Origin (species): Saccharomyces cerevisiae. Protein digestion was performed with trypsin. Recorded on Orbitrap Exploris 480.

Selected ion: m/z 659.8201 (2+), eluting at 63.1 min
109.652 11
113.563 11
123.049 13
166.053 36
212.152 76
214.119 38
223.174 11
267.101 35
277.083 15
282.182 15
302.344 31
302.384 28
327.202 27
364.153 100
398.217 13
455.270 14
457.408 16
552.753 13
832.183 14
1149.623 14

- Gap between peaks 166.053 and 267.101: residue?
  The step is 101.048; threonine (T) has residue mass 101.048 and matches it.

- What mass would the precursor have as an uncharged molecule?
  First m/z − 1.00728, then × 2: 1317.626 Da.

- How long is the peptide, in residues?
  Residue count: 12.

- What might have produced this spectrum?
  {"VNLQISDGQPTM[Oxidation]": "99%"}

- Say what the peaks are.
  y(1): 166.053
b(2): 214.119
y(2): 267.101
b(3): 327.202
y(3): 364.153

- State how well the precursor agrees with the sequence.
  Computed m/z 659.8190, giving +1.7 ppm error.